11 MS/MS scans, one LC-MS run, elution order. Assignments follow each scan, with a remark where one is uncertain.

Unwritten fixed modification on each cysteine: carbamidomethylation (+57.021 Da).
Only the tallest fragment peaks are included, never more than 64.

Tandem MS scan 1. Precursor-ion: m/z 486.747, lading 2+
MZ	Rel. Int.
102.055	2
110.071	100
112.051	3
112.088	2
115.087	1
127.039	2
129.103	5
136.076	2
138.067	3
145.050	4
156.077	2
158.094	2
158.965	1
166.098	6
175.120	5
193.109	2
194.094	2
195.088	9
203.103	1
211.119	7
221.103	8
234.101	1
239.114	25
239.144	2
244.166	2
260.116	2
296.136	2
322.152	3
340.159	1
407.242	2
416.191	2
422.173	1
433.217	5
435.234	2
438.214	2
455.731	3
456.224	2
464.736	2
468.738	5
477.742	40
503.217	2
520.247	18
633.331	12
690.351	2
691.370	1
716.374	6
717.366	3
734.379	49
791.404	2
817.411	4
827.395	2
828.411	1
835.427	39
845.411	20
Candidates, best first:
#1 HTTNDRTK	weak
Measured neutral mass: 971.479 Da
Identified fragments: 110.071 H immonium; 112.088 R-NH3 immonium; 129.103 y1-H2O; 203.103 int TT; 211.119 a2; 221.103 b2-H2O; 239.114 b2; 322.152 b3-H2O; 340.159 b3; 477.742 prec-H2O++; 633.331 y5; 716.374 y6-H2O; 734.379 y6; 817.411 y7-H2O; 835.427 y7

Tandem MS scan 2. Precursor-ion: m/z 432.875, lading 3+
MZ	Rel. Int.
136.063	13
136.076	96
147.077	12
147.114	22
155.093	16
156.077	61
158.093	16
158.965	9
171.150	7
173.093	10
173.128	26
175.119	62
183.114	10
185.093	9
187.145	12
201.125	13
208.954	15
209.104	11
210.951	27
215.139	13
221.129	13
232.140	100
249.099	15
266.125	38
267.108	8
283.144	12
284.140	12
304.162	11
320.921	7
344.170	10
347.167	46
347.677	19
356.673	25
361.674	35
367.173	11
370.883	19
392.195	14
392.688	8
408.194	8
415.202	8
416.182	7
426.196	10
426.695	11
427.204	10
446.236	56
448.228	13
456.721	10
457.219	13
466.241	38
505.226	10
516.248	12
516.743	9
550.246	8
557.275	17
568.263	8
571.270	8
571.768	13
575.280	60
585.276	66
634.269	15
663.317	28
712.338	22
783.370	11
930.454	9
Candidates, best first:
#1 HQTFAHEVDGR	very strong
Modifications: none
Calculated monoisotopic mass: 1295.6007 Da
From protein: Spectrin alpha chain, erythrocytic 1 (SPTA1, P02549)
Protein positions: 1541-1551
Measured neutral mass: 1295.603 Da
Identified fragments: 158.093 y1-NH3; 175.119 y1; 209.104 int AH; 232.140 y2; 249.099 b2-NH3; 266.125 b2; 267.108 int HE; 284.140 b5-H2O++; 347.167 y3; 356.673 y6++; 361.674 b6++; 367.173 b3; 392.195 y7++; 426.196 b7++; 426.695 b7++ iso1; 427.204 prec-NH3+++; 446.236 y4; 456.721 y8-H2O++; 457.219 y8-NH3++; 516.248 y9++; 557.275 y5-H2O; 571.270 y10-H2O++; 571.768 y10-NH3++; 575.280 y5; 585.276 b5; 712.338 y6; 783.370 y7; 930.454 y8

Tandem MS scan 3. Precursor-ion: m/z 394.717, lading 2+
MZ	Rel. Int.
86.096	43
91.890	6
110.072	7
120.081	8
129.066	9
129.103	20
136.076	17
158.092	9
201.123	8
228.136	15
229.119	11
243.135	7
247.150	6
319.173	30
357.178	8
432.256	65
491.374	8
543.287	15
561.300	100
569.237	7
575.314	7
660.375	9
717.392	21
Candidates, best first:
#1 QVEGVTR	strong
Modifications: none
Calculated monoisotopic mass: 787.4188 Da
From protein: Ninein (NIN, Q8N4C6)
Protein positions: 1134-1140
Measured neutral mass: 787.419 Da
Identified fragments: 158.092 y1-NH3; 201.123 int VT; 228.136 b2; 229.119 int VE; 357.178 b3; 432.256 y4; 543.287 y5-H2O; 561.300 y5; 660.375 y6

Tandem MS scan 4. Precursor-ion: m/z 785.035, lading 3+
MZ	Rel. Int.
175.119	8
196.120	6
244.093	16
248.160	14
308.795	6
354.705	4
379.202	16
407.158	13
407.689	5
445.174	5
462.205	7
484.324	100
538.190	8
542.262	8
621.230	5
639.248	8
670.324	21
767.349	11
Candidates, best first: no peptide assigned
Measured neutral mass: 2352.083 Da

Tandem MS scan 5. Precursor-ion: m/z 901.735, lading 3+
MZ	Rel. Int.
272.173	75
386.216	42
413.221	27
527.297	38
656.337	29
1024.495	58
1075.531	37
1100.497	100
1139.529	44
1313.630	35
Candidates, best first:
#1 RQLEETNNDYETADGGYM(ox)TLNPR	strong
Modifications: oxidation on M18
Calculated monoisotopic mass: 2702.1878 Da
From protein: Low affinity immunoglobulin gamma Fc region receptor II-a (FCGR2A, P12318)
Protein positions: 272-294
Measured neutral mass: 2702.183 Da
Identified fragments: 272.173 y2; 386.216 y3; 527.297 b4; 656.337 b5; 1024.495 y9; 1100.497 b9; 1139.529 y10

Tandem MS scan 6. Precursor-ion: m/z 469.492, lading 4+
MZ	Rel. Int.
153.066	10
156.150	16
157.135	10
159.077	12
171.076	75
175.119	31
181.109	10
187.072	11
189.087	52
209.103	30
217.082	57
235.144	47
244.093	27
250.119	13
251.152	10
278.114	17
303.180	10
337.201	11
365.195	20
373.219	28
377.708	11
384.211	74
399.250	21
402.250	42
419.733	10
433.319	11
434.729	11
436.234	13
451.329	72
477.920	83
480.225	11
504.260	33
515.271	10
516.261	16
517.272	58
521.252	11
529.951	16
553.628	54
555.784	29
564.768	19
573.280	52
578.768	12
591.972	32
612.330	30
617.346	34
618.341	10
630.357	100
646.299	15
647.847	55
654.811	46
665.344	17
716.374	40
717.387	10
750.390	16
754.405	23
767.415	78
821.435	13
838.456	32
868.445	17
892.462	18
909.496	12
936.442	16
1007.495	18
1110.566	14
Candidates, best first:
#1 TDAGVHALSNAAHLDVQR	very strong
Modifications: none
Calculated monoisotopic mass: 1873.9395 Da
From protein: tRNA pseudouridine synthase-like 1 (PUSL1, Q8N0Z8)
Protein positions: 65-82
Measured neutral mass: 1873.939 Da
Identified fragments: 159.077 int DA-CO; 175.119 y1; 181.109 int HA-CO; 187.072 int DA; 189.087 a2; 209.103 int HA; 217.082 b2; 244.093 int DAG; 251.152 int HL; 303.180 y2; 365.195 int AGVH; 384.211 y6++; 402.250 y3; 419.733 y7++; 477.920 y13+++; 517.272 y4; 529.951 y15+++; 553.628 y16+++; 555.784 y10++; 591.972 y17+++; 612.330 y11++; 630.357 y5; 647.847 y12++; 716.374 y13++; 750.390 y6-NH3; 767.415 y6; 821.435 y7-NH3; 838.456 y7; 892.462 y8-NH3; 909.496 y8; 1110.566 y10

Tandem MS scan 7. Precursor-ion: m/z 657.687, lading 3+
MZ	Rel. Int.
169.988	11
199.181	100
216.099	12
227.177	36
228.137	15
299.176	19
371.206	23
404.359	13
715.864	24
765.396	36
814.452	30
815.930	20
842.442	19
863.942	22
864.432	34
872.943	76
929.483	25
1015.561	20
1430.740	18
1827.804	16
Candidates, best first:
#1 LLNTVEETTKDVSGLHSK	strong
Modifications: none
Calculated monoisotopic mass: 1970.0320 Da
From protein: Kinesin-like protein KIF11 (KIF11, P52732)
Protein positions: 499-516
Measured neutral mass: 1970.039 Da
Identified fragments: 199.181 a2; 216.099 int NT; 227.177 b2; 228.137 int LN; 371.206 y3; 765.396 y14++; 815.930 y15++; 842.442 y8; 863.942 y16-H2O++; 864.432 y16-NH3++; 872.943 y16++; 929.483 y17++; 1430.740 b13

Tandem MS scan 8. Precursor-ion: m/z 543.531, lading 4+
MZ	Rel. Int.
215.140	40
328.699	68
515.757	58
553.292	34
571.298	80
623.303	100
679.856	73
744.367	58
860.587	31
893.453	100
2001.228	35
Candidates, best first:
#1 KHTGFLEISQHSQEFINR	strong
Modifications: none
Calculated monoisotopic mass: 2170.0919 Da
From protein: tRNA methyltransferase 10 homolog C (TRMT10C, Q7L0Y3)
Protein positions: 380-397
Measured neutral mass: 2170.095 Da
Identified fragments: 515.757 y8++; 553.292 b5-H2O; 571.298 b5; 623.303 y10++; 744.367 y12++; 893.453 y7

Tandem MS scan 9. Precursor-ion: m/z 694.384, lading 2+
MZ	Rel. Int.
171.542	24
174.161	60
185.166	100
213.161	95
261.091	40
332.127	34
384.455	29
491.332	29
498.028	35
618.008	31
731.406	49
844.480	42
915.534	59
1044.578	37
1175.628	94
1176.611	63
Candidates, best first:
#1 IVMEAIQQASVAK	strong
Modifications: none
Calculated monoisotopic mass: 1386.7541 Da
From protein: Polyribonucleotide nucleotidyltransferase 1, mitochondrial (PNPT1, Q8TCS8)
Protein positions: 570-582
Measured neutral mass: 1386.753 Da
Identified fragments: 185.166 a2; 213.161 b2; 261.091 int ME; 731.406 y7; 844.480 y8; 915.534 y9; 1044.578 y10; 1175.628 y11

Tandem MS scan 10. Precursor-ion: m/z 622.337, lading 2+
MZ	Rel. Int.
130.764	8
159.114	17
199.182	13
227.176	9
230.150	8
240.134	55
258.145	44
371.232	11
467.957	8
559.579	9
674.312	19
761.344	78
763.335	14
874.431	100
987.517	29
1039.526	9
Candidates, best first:
#1 KLQLSGPSDGNK	strong
#2 KQLLSGPSDGNK	very weak
Two adjacent residues could be the other way round.
Modifications: none
Calculated monoisotopic mass: 1242.6568 Da
From protein: Protein FAM171A2 (FAM171A2, A8MVW0)
Protein positions: 353-364
Measured neutral mass: 1242.659 Da
Identified fragments (top candidate): 240.134 int LSG-H2O; 258.145 int LSG; 674.312 y7; 761.344 y8; 874.431 y9

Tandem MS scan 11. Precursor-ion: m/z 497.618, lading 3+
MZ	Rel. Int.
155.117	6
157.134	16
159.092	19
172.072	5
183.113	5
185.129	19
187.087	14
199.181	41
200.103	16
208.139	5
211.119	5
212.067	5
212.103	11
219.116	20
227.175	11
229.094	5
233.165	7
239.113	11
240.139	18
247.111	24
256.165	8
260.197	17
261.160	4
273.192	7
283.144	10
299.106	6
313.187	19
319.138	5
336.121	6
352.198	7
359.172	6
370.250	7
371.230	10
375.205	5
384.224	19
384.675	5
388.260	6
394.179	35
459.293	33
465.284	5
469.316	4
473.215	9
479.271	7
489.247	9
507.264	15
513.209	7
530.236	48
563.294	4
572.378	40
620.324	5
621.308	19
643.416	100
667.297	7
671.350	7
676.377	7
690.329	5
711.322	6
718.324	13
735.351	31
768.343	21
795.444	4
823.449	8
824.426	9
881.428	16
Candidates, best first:
#1 M(ox)VFINNIALAQIK	very strong
Modifications: oxidation on M1
Calculated monoisotopic mass: 1489.8327 Da
From protein: Leucine-rich PPR motif-containing protein, mitochondrial (LRPPRC, P42704)
Protein positions: 1177-1189
Measured neutral mass: 1489.832 Da
Identified fragments: 157.134 int IA-CO; 183.113 b2-CH4SO; 185.129 int IA; 200.103 int AQ; 219.116 a2; 229.094 int NN; 233.165 int FI-CO; 247.111 b2; 256.165 int ALA; 260.197 y2; 261.160 int FI; 313.187 int LAQ; 371.230 y3-NH3; 375.205 int FIN; 384.224 int ALAQ; 388.260 y3; 394.179 b3; 459.293 y4; 479.271 a4; 489.247 int FINN; 507.264 b4; 572.378 y5; 621.308 b5; 643.416 y6; 671.350 b6-CH4SO; 718.324 b6-NH3; 735.351 b6

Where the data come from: In terms of species, the sample is from Homo sapiens. Enzyme: trypsin. Spectra were acquired by HCD fragmentation; the instrument was Orbitrap Exploris 480.